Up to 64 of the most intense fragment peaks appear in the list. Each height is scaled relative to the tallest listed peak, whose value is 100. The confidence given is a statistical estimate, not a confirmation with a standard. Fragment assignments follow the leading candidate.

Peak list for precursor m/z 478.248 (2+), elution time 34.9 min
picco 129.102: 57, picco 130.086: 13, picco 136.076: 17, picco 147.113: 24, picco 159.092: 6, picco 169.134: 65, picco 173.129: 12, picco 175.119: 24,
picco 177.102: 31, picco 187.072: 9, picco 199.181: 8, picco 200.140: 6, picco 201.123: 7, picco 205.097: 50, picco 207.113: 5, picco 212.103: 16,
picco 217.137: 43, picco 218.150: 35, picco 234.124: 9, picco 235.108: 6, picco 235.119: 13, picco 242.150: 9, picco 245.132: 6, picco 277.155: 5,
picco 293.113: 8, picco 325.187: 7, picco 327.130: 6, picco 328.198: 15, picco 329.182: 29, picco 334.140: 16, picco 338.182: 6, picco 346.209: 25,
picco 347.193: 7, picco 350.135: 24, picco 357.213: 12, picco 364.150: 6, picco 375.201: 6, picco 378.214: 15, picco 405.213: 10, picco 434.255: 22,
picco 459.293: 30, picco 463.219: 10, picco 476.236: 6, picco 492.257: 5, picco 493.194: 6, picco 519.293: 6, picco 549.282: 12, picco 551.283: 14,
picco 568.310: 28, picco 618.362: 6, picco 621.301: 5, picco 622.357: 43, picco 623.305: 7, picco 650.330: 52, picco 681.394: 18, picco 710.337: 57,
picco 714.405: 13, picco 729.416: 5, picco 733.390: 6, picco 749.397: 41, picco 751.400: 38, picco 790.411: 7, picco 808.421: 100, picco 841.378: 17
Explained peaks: y(1) +K = 147.113; y(2) +A = 218.150; y(3) +Q = 346.209; y(4) +L = 459.293; y(5) +Y = 622.357; y(6) +E = 751.400; y(7) +G = 808.421; b(2) +FG = 205.097; b(3) +E = 334.140; y(1)-H2O = 129.102; y(1)-NH3 = 130.086; y(2)-H2O = 200.140; y(2)-NH3 = 201.123; y(3)-H2O = 328.198; y(3)-NH3 = 329.182; y(6)-H2O = 733.390; y(7)-H2O = 790.411; a(2) = 177.102; int. GEY = 350.135; int. YLQ = 405.213; int. GEYL = 463.219; imm(Y) = 136.076
Top candidate: FGEYLQAK
Est. probability: 0.99
Lower-ranked matches: -
Modifications: none | Chemical formula: C45H66N10O13 | Calculated mass: 954.4811 Da | Bond coverage: 7 of 7 | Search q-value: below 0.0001 | Source protein: Aldo-keto reductase (SMUL_0176, A0AA86AL09) | Position in protein: 240-247 | Stretches of unproven order: none
Further peaks fit a co-eluting peptide: LMSFEEAK (2+), giving b(2) = 245.132; y(3) = 347.193; y(4) = 476.236; y(5) = 623.305; y(6) = 710.337; y(7) = 841.378

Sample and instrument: The study's record names Sulfurospirillum multivorans and Sulfurospirillum cavolei NBRC 109482. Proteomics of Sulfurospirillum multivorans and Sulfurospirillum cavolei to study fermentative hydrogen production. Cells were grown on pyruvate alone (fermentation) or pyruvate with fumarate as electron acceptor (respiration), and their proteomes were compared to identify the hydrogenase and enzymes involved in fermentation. Sample details: material: cells; extract: crude extract, short SDS gel cleanup. Enzyme: trypsin. The peptide ions were fragmented by HCD; the mass spectrometer was Orbitrap Fusion.